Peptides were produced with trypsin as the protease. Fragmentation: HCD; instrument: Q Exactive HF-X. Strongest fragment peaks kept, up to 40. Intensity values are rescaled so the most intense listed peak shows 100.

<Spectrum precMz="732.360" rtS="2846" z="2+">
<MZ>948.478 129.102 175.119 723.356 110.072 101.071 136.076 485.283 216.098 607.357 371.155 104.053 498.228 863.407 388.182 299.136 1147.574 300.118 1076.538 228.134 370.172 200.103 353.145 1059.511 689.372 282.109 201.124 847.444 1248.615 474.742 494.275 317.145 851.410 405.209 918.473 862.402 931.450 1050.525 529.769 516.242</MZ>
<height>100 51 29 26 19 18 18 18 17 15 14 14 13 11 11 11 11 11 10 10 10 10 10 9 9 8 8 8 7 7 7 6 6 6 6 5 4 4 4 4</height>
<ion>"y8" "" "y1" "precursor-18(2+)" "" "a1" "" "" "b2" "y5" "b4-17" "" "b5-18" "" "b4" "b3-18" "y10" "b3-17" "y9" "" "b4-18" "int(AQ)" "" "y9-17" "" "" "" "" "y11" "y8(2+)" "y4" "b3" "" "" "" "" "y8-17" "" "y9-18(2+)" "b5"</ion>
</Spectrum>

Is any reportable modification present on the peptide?
Negative.

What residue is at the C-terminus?
That is arginine (R).

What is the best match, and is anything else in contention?
QSTAQPEDLAFTR
Chance of being right: 99%
Other possibilities: nothing close